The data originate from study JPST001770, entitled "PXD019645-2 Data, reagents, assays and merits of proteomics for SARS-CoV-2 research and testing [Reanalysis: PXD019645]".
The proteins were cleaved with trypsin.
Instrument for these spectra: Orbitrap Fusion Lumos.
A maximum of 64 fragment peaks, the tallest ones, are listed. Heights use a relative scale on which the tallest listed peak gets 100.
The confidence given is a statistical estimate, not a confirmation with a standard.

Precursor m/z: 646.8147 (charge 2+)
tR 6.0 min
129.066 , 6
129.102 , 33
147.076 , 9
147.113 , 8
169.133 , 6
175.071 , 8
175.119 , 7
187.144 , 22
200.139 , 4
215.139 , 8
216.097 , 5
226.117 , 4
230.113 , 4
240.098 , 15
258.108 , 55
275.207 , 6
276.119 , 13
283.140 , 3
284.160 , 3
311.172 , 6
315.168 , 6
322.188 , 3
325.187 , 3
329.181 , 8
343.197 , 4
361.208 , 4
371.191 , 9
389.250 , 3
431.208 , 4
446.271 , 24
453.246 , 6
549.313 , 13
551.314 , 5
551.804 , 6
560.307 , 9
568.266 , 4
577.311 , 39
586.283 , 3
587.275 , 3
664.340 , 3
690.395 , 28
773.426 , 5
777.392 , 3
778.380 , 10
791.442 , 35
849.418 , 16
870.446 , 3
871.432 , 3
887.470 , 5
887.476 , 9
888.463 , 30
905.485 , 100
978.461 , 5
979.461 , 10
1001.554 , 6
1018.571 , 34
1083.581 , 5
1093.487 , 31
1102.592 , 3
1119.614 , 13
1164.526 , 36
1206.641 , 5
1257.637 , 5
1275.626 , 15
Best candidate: KADEANDNLFR
Posterior probability: 99%
Modified residues: none | Calculated monoisotopic mass: 1291.6157 Da | Error: -0.6 ppm | Measured neutral mass: 1291.615 Da | Order not fixed by the main ion series: N8-L9
Annotated peaks:
175.119  y1
322.188  y2
549.313  y4
664.340  y5
778.380  y6
849.418  y7
978.461  y8
1093.487  y9
1164.526  y10
200.139  b2
315.168  b3
Probably co-isolated: SSTINTIMGNKK (2+), giving y1 147.113, b2 175.071, y2 275.207, b3 276.119, y3 389.250, y4 446.271, y5 577.311, y6 690.395, y7 791.442, y8 905.485, y9 1018.571, y10 1119.614, y11 1206.641